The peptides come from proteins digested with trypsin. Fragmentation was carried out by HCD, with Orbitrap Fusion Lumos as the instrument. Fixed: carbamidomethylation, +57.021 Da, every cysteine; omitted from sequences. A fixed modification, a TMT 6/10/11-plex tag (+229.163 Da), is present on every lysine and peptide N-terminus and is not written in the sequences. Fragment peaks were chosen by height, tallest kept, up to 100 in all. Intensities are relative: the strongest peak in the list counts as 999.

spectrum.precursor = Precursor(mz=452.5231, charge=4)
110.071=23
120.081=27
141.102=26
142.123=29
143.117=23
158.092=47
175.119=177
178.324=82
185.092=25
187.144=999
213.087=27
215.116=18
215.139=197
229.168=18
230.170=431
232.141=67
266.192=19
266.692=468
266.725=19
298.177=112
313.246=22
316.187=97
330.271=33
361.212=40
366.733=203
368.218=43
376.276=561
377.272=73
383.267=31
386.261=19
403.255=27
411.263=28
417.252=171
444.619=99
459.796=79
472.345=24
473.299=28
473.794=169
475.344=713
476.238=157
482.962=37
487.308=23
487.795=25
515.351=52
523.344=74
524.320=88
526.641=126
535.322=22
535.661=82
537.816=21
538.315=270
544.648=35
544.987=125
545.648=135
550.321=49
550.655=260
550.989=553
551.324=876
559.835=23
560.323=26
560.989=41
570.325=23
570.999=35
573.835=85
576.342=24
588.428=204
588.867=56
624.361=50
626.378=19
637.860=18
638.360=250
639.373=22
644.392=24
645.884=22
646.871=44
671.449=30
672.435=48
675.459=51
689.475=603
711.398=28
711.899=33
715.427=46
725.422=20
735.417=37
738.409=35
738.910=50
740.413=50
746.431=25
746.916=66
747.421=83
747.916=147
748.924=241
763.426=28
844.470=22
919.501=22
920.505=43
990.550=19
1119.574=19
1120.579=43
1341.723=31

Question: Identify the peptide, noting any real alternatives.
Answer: MDKLEAEKR (very high)

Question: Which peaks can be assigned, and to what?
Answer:
266.692,y2++
230.170,tag ion
538.315,b5++
638.360,b7++
366.733,y4++
175.119,y1+
417.252,b3++
473.794,b4++
476.238,b2+
544.987,b8+++
444.619,y7+++
573.835,b6++
515.351,y2-NH3+
158.092,y1-NH3+
715.427,y4-NH3+
361.212,b1+
482.962,y8+++
487.795,y6++
644.392,y3-NH3+
844.470,y5-NH3+

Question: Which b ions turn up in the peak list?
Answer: b1, b2, b3, b4, b5, b6, b7 and b8.